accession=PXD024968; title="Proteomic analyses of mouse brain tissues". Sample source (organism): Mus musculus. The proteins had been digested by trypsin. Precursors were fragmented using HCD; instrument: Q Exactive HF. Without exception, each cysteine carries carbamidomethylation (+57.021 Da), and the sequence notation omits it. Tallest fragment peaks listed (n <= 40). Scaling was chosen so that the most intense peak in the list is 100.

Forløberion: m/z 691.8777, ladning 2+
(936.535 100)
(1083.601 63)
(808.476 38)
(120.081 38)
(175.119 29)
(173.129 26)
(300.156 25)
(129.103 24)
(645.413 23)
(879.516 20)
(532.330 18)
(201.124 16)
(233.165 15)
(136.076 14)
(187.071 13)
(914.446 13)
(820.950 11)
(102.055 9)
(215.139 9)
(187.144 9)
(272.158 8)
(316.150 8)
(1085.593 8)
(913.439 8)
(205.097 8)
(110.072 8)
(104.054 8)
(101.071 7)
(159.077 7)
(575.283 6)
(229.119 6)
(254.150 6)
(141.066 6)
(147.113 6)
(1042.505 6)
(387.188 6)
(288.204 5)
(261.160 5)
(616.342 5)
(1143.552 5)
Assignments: 104.054 is M immonium, 120.081 is F immonium, 136.076 is Y immonium, 159.077 is a2, 175.119 is y1, 187.071 is b2, 201.124 is internal-DI-28, 205.097 is internal-FG, 229.119 is internal-DI, 233.165 is internal-IF-28, 261.160 is internal-IF, 272.158 is a3, 288.204 is y2, 300.156 is b3, 532.330 is y4, 575.283 is b6, 645.413 is y5, 808.476 is y6, 879.516 is y7, 936.535 is y8, 1083.601 is y9
Possible peptides:
- ADIFGAYIMLLR - 99%
Modifications: none
Theoretical neutral mass: 1381.7428 Da
Precursor mass error: -1.4 ppm
Matched intensity: 72%
Bonds covered: 9 of 11
Precursor neutral mass: 1381.741 Da